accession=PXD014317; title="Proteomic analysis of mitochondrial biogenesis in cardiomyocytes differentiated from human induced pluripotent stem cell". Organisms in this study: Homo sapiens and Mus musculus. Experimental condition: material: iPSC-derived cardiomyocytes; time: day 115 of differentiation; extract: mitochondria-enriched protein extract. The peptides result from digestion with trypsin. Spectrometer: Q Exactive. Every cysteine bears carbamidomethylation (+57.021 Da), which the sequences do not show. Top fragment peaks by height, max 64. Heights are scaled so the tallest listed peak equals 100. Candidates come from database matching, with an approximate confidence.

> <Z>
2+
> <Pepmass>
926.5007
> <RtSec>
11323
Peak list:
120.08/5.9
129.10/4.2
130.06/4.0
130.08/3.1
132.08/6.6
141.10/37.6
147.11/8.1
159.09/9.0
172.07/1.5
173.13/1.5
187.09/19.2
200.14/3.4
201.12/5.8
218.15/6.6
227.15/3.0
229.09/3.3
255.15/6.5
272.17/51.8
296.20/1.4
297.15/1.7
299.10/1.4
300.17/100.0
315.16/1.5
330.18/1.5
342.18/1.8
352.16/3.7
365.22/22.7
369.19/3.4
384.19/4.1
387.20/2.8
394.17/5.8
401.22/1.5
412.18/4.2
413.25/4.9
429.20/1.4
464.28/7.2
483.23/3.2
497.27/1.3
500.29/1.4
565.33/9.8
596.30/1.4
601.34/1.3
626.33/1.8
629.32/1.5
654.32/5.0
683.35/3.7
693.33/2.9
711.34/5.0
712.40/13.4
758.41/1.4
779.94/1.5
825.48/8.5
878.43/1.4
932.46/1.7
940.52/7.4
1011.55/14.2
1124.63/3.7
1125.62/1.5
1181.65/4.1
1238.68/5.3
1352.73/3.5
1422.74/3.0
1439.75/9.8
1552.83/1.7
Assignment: LWISNGGLADIFTVFAK (0.50); IWISNGGLADIFTVFAK (0.50)
Measured neutral mass: 1850.987 Da
Marked peaks for the leading candidate: 147.11: y1 +K; 218.15: y2 +A; 365.22: y3 +F; 464.28: y4 +V; 565.33: y5 +T; 712.40: y6 +F; 825.48: y7 +I; 940.52: y8 +D; 1011.55: y9 +A; 1124.63: y10 +L; 1181.65: y11 +G; 1238.68: y12 +G; 1352.73: y13 +N; 1439.75: y14 +S; 1552.83: y15 +I; 300.17: b2 +LW; 413.25: b3 +I; 500.29: b4 +S; 129.10: y1-18; 130.08: y1-17; 200.14: y2-18; 201.12: y2-17; 497.27: y9-18^2+; 1422.74: y14-17; 654.32: b6-17; 711.34: b7-17; 272.17: a2; 172.07: internal NG; 229.09: internal NGG; 297.15: internal ISN-18; 315.16: internal ISN; 342.18: internal NGGL; 369.19: internal WIS-18; 387.20: internal WIS; 120.08: imm F; 159.09: imm W